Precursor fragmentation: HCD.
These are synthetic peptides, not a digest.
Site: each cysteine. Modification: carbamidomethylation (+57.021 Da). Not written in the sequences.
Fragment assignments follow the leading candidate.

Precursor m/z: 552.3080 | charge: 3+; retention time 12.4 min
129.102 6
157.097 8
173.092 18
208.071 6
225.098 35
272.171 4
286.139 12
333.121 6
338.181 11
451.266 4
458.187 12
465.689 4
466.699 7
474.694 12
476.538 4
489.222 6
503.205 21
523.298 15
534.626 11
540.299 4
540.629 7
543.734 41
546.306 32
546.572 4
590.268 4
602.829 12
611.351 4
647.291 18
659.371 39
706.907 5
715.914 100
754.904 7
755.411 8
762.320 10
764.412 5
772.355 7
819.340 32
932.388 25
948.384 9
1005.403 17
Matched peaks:
  129.102 y1-H2O
  225.098 b2
  338.181 b3
  451.266 b4
  523.298 y13^3
  546.306 parent-H2O^3
  602.829 y10^2
  611.351 b10^2
  659.371 y11^2
  706.907 y12-H2O^2
  715.914 y12^2
  754.904 b13^2
  755.411 b13^2+i
Matches:
  SHLIVHQRIHTGEK, high, 90%
Precursor mass error: -2.5 ppm; Bond coverage: 6 of 13